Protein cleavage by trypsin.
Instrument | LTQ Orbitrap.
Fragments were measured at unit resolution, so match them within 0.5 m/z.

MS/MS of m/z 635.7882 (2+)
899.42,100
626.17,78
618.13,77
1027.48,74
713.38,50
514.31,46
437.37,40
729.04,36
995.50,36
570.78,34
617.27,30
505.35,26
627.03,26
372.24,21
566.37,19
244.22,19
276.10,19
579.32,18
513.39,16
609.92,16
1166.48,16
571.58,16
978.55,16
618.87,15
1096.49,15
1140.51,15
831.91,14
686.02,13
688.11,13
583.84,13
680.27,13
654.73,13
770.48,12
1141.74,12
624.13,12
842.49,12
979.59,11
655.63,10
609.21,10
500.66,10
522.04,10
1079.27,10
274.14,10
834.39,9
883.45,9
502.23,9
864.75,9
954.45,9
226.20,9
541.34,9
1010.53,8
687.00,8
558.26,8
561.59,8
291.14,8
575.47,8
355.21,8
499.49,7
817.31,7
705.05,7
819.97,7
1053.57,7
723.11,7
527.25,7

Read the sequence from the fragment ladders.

The precursor has m/z 635.7882 and charge 2+, which gives a neutral mass of 1269.562 Da.

y series (read from the C-terminus; start 19.018, water plus a proton):
y2 274.14: +255.12 = tentatively R + V, order unknown
y3 437.37: +163.23 = Y
y4 566.37: +129.00 = E
y5 713.38: +147.01 = F
y6 842.49: +129.11 = E
y7 899.42: +56.93 = G
y8 1027.48: +128.06 = K/Q
The last y ion falls 243.09 short of MH+, which corresponds to tentatively D + K/Q, or E + N, or G + W, or R + S, order unknown

For the b series, read from the N-terminus and start from a proton (1.007):
b2 244.22: +243.21 = tentatively D + K/Q, or E + N, or G + W, or R + S, order unknown
b3 372.24: +128.02 = K/Q
b(n) 558.26: +186.02 = tentatively W, or A + D, or E + G, or S + V, order unknown
b(n) 834.39: +276.13 = tentatively E + F, or E + M(+15.99), or L/I + Y, order unknown
b(n) 1096.49: +262.10 = tentatively D + F, or D + M(+15.99), or M + M, or V + Y, order unknown
Remainder from the last b ion to MH+ minus water: 156.07 = R

Joining the ladders at b 1096.49 and y 274.14: 99.05 = V

These steps get as far as <243.21>(K/Q)GEFEYVR, leaving the gaps open.

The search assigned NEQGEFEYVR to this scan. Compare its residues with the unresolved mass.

243.21: NE, 243.086 by calculation
Peptide mass: 1269.563 Da (calculated).

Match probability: 0.99
Ions assigned: 226.20 b2-H2O+, 244.22 b2+, 274.14 y2+, 355.21 b3-NH3+, 372.24 b3+, 437.37 y3+, 514.31 y8++, 558.26 b5+, 566.37 y4+, 713.38 y5+, 817.31 b7-NH3+, 834.39 b7+, 842.49 y6+, 899.42 y7+, 1010.53 y8-NH3+, 1027.48 y8+, 1096.49 b9+